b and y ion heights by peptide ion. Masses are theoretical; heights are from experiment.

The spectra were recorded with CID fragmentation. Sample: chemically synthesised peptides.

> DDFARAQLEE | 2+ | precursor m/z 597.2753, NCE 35
```
#1 231.061=7 "b2"
#2 277.103=11 "y2"
#3 373.196=2 "y6++"
#4 378.130=7 "b3"
#5 390.187=20 "y3"
#6 402.685=2 "b7++"
#7 408.714=3 "y7++"
#8 449.167=8 "b4"
#9 459.227=15 "b8++"
#10 482.248=12 "y8++"
#11 518.246=12 "y4"
#12 523.749=100 "b9++"
#13 539.762=11 "y9++"
#14 589.283=47 "y5"
#15 605.268=14 "b5"
#16 676.305=10 "b6"
#17 745.384=16 "y6"
#18 804.363=48 "b7"
#19 816.421=11 "y7"
#20 917.448=64 "b8"
#21 963.489=7 "y8"
#22 1046.490=49 "b9"
```

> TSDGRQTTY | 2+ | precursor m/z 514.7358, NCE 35
```
#1 182.081=55 "y1"
#2 189.087=27 "b2"
#3 283.129=53 "y2"
#4 304.114=9 "b3"
#5 323.151=2 "b6++"
#6 361.135=3 "b4"
#7 373.675=3 "b7++"
#8 384.177=20 "y3"
#9 420.696=16 "y7++"
#10 424.199=98 "b8++"
#11 464.212=23 "y8++"
#12 645.295=28 "b6"
#13 668.336=3 "y5"
#14 725.358=34 "y6"
#15 746.343=72 "b7"
#16 840.385=100 "y7"
#17 847.390=88 "b8"
#18 927.417=5 "y8"
```

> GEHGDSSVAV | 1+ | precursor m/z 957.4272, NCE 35
```
#1 324.130=2 "b3"
#2 381.152=2 "b4"
#3 496.179=12 "b5"
#4 583.211=16 "b6"
#5 634.304=9 "y7"
#6 670.243=12 "b7"
#7 769.311=74 "b8"
#8 771.363=28 "y8"
#9 840.348=100 "b9"
```

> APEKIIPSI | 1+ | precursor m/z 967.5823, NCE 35
```
#1 426.235=7 "b4"
#2 539.319=16 "b5"
#3 652.403=100 "b6"
#4 670.450=3 "y6"
#5 749.456=4 "b7"
#6 799.492=1 "y7"
#7 836.488=5 "b8"
```

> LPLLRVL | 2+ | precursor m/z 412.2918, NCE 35
```
#1 211.144=9 "b2"
#2 307.223=5 "y5++"
#3 324.228=4 "b3"
#4 346.745=3 "b6++"
#5 355.750=100 "y6++"
#6 387.271=4 "y3"
#7 500.355=11 "y4"
#8 613.440=25 "y5"
#9 692.482=1 "b6"
#10 710.492=9 "y6"
```

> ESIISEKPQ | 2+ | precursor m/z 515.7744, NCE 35
```
#1 217.082=2 "b2"
#2 244.129=7 "y2"
#3 294.653=4 "y5++"
#4 330.166=11 "b3"
#5 351.195=5 "y6++"
#6 372.224=19 "y3"
#7 407.737=4 "y7++"
#8 442.740=1 "b8++"
#9 443.250=14 "b4"
#10 501.267=25 "y4"
#11 530.282=2 "b5"
#12 588.299=100 "y5"
#13 659.325=2 "b6"
#14 701.383=32 "y6"
#15 787.420=2 "b7"
#16 814.467=4 "y7"
#17 884.472=2 "b8"
```

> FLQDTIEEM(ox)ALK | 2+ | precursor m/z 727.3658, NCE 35
```
#1 260.197=5 "y2"
#2 261.160=16 "b2"
#3 331.234=8 "y3"
#4 389.218=23 "b3"
#5 475.747=3 "y8++"
#6 478.269=20 "y4"
#7 504.245=22 "b4"
#8 597.290=85 "y10++"
#9 605.293=30 "b5"
#10 607.312=42 "y5"
#11 653.832=19 "y11++"
#12 718.377=100 "b6"
#13 736.355=83 "y6"
#14 847.420=11 "b7"
#15 849.439=61 "y7"
#16 950.486=42 "y8"
#17 976.462=6 "b8"
#18 1065.513=86 "y9"
#19 1123.498=5 "b9"
#20 1193.572=49 "y10"
#21 1194.535=25 "b10"
#22 1306.656=2 "y11"
#23 1307.619=23 "b11"
```

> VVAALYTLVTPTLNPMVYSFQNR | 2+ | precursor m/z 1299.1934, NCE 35
```
#1 564.289=2 "y4"
#2 617.366=2 "b6"
#3 651.321=9 "y5"
#4 718.413=3 "b7"
#5 783.890=1 "y13++"
#6 814.384=26 "y6"
#7 831.497=14 "b8"
#8 913.453=8 "y7"
#9 930.566=19 "b9"
#10 1031.614=18 "b10"
#11 1141.546=28 "y9"
#12 1164.606=1 "y20++"
#13 1229.714=1 "b12"
#14 1255.589=26 "y10"
#15 1342.798=3 "b13"
#16 1368.673=4 "y11"
#17 1456.841=6 "b14"
#18 1469.721=2 "y12"
#19 1566.773=100 "y13"
#20 1667.821=64 "y14"
#21 1766.889=18 "y15"
#22 1784.003=5 "b17"
#23 1879.974=3 "y16"
#24 1947.066=2 "b18"
#25 1981.021=2 "y17"
```

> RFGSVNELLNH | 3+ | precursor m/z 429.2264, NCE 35
```
#1 135.563=1 "y2++"
#2 156.077=20 "y1"
#3 248.648=10 "y4++"
#4 270.120=15 "y2"
#5 274.153=7 "b5++"
#6 304.177=6 "b2"
#7 313.169=4 "y5++"
#8 331.174=15 "b6++"
#9 361.198=13 "b3"
#10 370.190=34 "y6++"
#11 383.204=100 "y3"
#12 395.696=44 "b7++"
#13 419.725=14 "y7++"
#14 448.230=15 "b4"
#15 452.238=93 "b8++"
#16 463.241=4 "y8++"
#17 491.751=3 "y9++"
#18 496.288=45 "y4"
#19 508.780=25 "b9++"
#20 547.299=30 "b5"
#21 565.285=8 "y10++"
#22 625.330=15 "y5"
#23 661.342=6 "b6"
#24 739.373=6 "y6"
#25 790.384=14 "b7"
```

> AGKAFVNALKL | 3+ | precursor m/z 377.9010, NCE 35
```
#1 129.066=31 "b2"
#2 132.102=10 "y1"
#3 222.663=10 "y4++"
#4 238.137=5 "b5++"
#5 257.161=8 "b3"
#6 260.197=28 "y2"
#7 279.684=77 "y5++"
#8 287.671=54 "b6++"
#9 328.198=23 "b4"
#10 329.218=13 "y6++"
#11 344.692=79 "b7++"
#12 373.281=3 "y3"
#13 444.318=92 "y4"
#14 475.266=36 "b5"
#15 500.801=15 "b10++"
#16 502.319=23 "y9++"
#17 530.829=26 "y10++"
#18 558.361=100 "y5"
#19 574.335=67 "b6"
#20 657.429=3 "y6"
#21 688.378=8 "b7"
#22 872.499=5 "b9"
```

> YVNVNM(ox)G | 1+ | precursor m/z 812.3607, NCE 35
```
#1 263.139=4 "b2"
#2 337.118=88 "y3"
#3 377.182=31 "b3"
#4 436.186=20 "y4"
#5 476.250=38 "b4"
#6 550.229=96 "y5"
#7 590.293=42 "b5"
#8 649.297=3 "y6"
#9 737.329=100 "b6"
```

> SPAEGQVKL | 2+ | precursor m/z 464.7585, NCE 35
```
#1 185.092=22 "b2"
#2 256.129=22 "b3"
#3 260.197=38 "y2"
#4 359.265=14 "y3"
#5 372.716=19 "y7++"
#6 385.172=49 "b4"
#7 399.211=57 "b8++"
#8 421.243=100 "y8++"
#9 442.193=8 "b5"
#10 487.324=4 "y4"
#11 544.345=77 "y5"
#12 570.252=16 "b6"
#13 669.320=89 "b7"
#14 673.388=47 "y6"
#15 744.425=72 "y7"
#16 797.415=24 "b8"
#17 841.478=2 "y8"
```

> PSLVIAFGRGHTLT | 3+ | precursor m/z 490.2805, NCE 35
```
#1 185.092=9 "b2"
#2 233.150=4 "y2"
#3 298.176=6 "b3"
#4 334.197=3 "y3"
#5 371.204=4 "y7++"
#6 397.245=18 "b4"
#7 444.738=97 "y8++"
#8 471.256=5 "y4"
#9 480.257=8 "y9++"
#10 510.329=5 "b5"
#11 528.278=5 "y5"
#12 536.799=27 "y10++"
#13 568.322=30 "b11++"
#14 581.366=5 "b6"
#15 586.333=21 "y11++"
#16 618.846=42 "b12++"
#17 642.875=65 "y12++"
#18 675.388=100 "b13++"
#19 684.379=4 "y6"
#20 686.391=61 "y13++"
#21 741.400=4 "y7"
#22 888.469=4 "y8"
#23 959.506=3 "y9"
```